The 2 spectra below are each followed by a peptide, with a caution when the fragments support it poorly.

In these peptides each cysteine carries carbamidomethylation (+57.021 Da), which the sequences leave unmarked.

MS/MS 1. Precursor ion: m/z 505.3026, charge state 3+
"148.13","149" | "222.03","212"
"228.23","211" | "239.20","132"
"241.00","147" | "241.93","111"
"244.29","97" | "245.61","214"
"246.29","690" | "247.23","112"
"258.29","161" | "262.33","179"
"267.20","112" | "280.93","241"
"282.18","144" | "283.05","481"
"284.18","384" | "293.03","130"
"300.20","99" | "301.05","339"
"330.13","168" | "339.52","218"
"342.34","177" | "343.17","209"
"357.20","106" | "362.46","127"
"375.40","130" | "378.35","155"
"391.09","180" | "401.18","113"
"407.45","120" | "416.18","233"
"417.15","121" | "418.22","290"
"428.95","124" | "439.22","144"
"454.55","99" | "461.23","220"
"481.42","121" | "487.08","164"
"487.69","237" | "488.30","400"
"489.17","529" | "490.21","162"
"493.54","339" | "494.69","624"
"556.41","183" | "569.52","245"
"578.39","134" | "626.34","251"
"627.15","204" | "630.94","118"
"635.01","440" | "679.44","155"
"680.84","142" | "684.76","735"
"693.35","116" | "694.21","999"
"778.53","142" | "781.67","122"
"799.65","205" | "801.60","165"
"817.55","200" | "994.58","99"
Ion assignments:
- 684.76: b12^2
- 246.29: y2
- 635.01: b11^2
- 569.52: b5
- 416.18: y7^2
- 461.23: y4
- 357.20: b3
- 454.55: b8-18^2
Suggested sequence: LQDLVDKLQSKVK
Assignment confidence: 50%
Runners-up: EVKKATVNLLGDVK (prob. 20%); none of these (prob. 30%)
Observed mass: 1512.886 Da

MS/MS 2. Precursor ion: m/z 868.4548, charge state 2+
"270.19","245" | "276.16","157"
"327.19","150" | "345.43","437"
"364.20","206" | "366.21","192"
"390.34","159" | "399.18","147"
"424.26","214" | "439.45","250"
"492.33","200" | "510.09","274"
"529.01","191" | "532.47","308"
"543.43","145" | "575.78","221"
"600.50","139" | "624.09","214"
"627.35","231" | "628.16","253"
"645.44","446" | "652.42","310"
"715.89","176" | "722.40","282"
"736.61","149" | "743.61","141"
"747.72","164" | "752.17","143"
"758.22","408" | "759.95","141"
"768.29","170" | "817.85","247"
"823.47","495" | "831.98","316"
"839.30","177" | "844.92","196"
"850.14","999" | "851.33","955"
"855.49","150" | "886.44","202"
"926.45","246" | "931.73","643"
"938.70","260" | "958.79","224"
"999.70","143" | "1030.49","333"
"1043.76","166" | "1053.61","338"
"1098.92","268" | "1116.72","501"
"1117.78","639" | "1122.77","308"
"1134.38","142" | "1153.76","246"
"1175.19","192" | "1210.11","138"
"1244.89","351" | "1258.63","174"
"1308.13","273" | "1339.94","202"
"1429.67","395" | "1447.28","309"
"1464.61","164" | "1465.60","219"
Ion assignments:
- 1116.72: y10
- 645.44: y5
- 345.43: b3
- 1244.89: y11
- 532.47: y4
- 492.33: b4
- 327.19: b3-18
Suggested sequence: TDQM(+15.99)KADLTALFLPR
Assignment confidence: 98%
Runners-up: n/a
Chemical formula: C76H126N20O24S
Theoretical neutral mass: 1734.8975 Da
Observed mass: 1734.895 Da

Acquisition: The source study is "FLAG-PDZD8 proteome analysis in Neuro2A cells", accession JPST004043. Source species: Mus musculus. The digestion used trypsin. Spectra were acquired on LTQ Orbitrap. Fragment masses are of low resolution, good to about 0.5 m/z.